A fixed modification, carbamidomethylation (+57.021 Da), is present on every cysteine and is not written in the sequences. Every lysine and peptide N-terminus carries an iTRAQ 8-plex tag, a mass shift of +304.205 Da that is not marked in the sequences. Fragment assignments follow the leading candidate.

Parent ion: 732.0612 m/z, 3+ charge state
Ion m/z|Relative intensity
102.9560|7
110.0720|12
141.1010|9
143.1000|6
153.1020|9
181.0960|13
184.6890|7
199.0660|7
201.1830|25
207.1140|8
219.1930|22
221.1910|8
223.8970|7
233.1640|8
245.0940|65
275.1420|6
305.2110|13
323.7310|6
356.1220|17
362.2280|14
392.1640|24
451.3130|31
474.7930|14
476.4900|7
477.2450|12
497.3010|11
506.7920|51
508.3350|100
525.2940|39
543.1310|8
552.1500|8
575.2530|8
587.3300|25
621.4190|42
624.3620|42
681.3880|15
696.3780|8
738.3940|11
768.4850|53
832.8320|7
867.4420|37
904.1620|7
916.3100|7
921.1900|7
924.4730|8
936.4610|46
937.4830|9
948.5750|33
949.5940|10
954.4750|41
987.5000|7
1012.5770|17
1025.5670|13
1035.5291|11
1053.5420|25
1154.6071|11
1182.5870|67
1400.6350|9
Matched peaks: 451.31 y1, 508.34 y2, 621.42 y3, 768.49 y4, 1012.58 y6, 506.79 y6++, 362.23 b1, 525.29 b2, 624.36 b3, 681.39 b4, 738.39 b5, 867.44 b6, 954.48 b7, 1053.54 b8, 1182.59 b9, 948.58 y6-CH4SO, 474.79 y6-CH4SO++, 936.46 b7-H2O, 1035.53 b8-H2O, 497.30 a2, 245.09 internal PM[+15.9949], 305.21 intact tag
Sequence: GYVGGESVEPM[+15.9949]FIGK - 99%
Elemental formula: C85[13C]14H156N22[15N]2O29S | Mass error: +0.8 ppm | Bonds covered: 13 of 14 | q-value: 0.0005 | Protein match: Uncharacterized protein (PTTT1_LOCUS15980, A0A8J9X2R9) | Protein positions: 39-53 | Organism: Phaeodactylum tricornutum | Observed mass: 2193.162 Da

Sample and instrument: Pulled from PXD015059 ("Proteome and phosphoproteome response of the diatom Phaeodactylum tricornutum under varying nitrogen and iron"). The sample was prepared from Phaeodactylum tricornutum. The sample: material: cells. Cleaved with trypsin. What were the spectra measured on? LTQ Orbitrap Velos.